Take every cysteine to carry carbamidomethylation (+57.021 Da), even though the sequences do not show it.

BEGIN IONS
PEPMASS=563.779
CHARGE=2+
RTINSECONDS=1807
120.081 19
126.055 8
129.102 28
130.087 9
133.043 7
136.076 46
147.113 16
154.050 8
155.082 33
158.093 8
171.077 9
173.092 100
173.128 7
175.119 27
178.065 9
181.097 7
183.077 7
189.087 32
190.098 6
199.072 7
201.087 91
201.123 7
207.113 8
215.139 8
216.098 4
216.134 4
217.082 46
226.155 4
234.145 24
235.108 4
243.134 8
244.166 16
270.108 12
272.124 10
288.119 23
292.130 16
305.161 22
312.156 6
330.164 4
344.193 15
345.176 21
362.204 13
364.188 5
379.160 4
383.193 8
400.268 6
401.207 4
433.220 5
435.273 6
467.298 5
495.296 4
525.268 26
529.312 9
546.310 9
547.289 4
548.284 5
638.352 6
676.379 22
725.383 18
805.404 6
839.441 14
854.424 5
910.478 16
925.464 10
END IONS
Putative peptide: SEAYFERPK
Probability correct: 99%
Also possible: none in contention
Chemical formula: C51H75N13O16
Calculated monoisotopic mass: 1125.5455 Da
Explained intensity: 34%
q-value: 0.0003
Protein: Uncharacterized protein (TDE_0890, Q73PA9)
Location: 427-435
Protein's organism: Treponema denticola
Precursor neutral mass: 1125.543 Da
Ions assigned: 147.113 = y1, 244.166 = y2, 400.268 = y3, 529.312 = y4, 676.379 = y5, 839.441 = y6, 910.478 = y7, 217.082 = b2, 288.119 = b3, 129.102 = y1-H2O, 130.087 = y1-NH3, 226.155 = y2-H2O, 199.072 = b2-H2O, 270.108 = b3-H2O, 189.087 = a2, 433.220 = internal FER, 120.081 = imm F, 136.076 = imm Y
Likely interfering peptide: AEAESLYQSK [z=2] - 201.087 = b2, 234.145 = y2, 272.124 = b3, 362.204 = y3, 525.268 = y4, 638.352 = y5, 725.383 = y6, 854.424 = y7, 925.464 = y8

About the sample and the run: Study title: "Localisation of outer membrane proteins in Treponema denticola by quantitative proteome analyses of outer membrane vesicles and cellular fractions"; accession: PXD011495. The origin of the sample is Treponema denticola ATCC 35405. Sample conditions: strain: ATCC 35405. Protease used: trypsin. The instrument was Q Exactive, and the fragmentation method was HCD.